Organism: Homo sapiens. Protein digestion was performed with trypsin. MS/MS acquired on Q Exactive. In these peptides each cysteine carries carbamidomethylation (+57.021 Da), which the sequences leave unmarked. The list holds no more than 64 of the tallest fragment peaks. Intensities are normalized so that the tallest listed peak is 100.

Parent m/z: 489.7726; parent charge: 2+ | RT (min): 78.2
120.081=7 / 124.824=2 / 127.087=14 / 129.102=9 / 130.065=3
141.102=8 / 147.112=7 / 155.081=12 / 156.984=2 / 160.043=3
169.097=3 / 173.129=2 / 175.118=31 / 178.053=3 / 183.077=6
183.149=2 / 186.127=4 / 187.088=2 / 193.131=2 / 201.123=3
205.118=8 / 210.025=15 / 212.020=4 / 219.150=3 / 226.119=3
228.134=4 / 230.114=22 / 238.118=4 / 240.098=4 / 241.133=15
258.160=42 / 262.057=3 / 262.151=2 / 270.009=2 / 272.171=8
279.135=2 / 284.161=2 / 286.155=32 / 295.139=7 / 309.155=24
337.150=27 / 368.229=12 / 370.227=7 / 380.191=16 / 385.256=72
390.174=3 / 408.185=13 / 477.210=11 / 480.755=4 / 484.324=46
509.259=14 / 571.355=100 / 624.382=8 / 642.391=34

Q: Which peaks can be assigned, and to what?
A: y1 = 175.118; y3 = 385.256; y4 = 484.324; y5 = 571.355; y6 = 642.391; y7^2+ = 370.227; b2 = 183.077; b3 = 240.098; b4 = 337.150; b5 = 408.185; y3-NH3 = 368.229; y6-H2O = 624.382; b5-H2O = 390.174; b6-H2O = 477.210; a2 = 155.081; a4 = 309.155; a5 = 380.191; internal PA-CO = 141.102; internal PA = 169.097; internal AGP = 226.119; internal SVP = 284.161

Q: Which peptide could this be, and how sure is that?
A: (pyro)-QAGPASVPLR
Confidence: high, 99%

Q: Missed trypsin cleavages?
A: No, none.

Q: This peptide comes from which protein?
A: Protein disulfide-isomerase A3 (PDIA3, P30101), residues 131 to 140.

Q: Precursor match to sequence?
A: Error in ppm: +1.2 (calculated m/z 489.7720).